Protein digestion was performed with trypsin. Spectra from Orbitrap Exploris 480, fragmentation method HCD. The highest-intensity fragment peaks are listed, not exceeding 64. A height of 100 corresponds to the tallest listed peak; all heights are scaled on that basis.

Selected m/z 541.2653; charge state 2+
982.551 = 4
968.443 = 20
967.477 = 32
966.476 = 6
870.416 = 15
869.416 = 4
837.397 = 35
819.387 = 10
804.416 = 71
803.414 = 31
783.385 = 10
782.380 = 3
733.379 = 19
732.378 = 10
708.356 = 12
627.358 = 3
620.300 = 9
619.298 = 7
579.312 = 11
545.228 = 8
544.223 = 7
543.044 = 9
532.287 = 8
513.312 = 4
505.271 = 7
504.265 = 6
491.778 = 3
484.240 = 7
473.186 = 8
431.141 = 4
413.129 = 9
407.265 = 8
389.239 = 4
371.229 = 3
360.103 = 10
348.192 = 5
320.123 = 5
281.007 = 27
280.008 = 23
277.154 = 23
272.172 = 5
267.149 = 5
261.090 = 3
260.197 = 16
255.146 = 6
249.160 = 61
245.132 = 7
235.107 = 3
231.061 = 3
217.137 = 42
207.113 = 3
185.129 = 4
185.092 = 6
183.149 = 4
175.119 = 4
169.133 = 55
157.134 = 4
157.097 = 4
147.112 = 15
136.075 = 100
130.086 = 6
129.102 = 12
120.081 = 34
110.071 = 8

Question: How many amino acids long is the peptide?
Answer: 9 residues.

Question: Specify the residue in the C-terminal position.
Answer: Lysine, symbol K.

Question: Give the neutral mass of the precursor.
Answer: 1080.516 Da, from (m/z − 1.00728) × 2.

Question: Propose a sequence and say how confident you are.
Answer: LMEEGDFLK
Probability: 99%
Other contenders: n/a

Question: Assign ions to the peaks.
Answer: 217.14 -> a2+ | 837.40 -> y7+ | 120.08 -> F immonium | 968.44 -> y8+ | 260.20 -> y2+ | 147.11 -> y1+ | 708.36 -> y6+ | 129.10 -> y1-H2O+ | 579.31 -> y5+ | 819.39 -> y7-H2O+ | 407.27 -> y3+ | 245.13 -> b2+ | 505.27 -> y4-NH3+ | 130.09 -> y1-NH3+ | 320.12 -> GDF internal | 431.14 -> EEGD internal
Likely co-fragmented peptide: LYALDDELK (2+, m/z 540.28): 277.15 -> b2+ | 348.19 -> b3+ | 389.24 -> y3+ | 504.27 -> y4+ | 732.38 -> y6+ | 803.41 -> y7+ | 966.48 -> y8+